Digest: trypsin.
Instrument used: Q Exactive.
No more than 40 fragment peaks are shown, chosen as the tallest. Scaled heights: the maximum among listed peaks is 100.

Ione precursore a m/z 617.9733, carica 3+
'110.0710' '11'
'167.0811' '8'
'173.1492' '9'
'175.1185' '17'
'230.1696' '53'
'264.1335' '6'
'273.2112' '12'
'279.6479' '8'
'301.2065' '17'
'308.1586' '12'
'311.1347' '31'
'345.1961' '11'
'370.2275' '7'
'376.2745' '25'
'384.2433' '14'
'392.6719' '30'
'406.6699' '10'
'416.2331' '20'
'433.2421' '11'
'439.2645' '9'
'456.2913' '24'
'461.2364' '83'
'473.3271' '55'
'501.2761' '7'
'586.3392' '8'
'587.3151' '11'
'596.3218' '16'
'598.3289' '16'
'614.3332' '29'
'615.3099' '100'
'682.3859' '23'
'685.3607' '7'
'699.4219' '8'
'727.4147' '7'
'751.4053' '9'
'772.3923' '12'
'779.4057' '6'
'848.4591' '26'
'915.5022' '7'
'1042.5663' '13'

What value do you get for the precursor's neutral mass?
By the relation M = (m/z − 1.00728) × 3, M is 1850.898 Da.

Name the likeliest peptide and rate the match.
(+229.16)-AC(+57.02)PGPPPPS(+79.97)PEPLAR
Match probability: 99%
Close rivals: n/a

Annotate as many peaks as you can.
175.1185: y1; 456.2913: y4; 682.3859: y6; 301.2065: b1; 461.2364: b2; 615.3099: b4; 439.2645: y4-NH3; 751.4053: y7-H3PO4; 848.4591: y8-H3PO4; 1042.5663: y10-H3PO4; 273.2112: a1; 433.2421: a2; 587.3151: a4; 230.1696: cleaved tag

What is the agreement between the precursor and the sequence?
The theoretical m/z is 617.9724, which gives an error of +1.5 ppm.

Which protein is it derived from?
Bcl-2-like protein 12 (BCL2L12, Q9HB09), residues 181 to 195.

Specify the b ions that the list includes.
b1, b2 and b4.

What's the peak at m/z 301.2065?
The m/z 301.2065 peak is b1, meaning the first residue (A), charge 1+.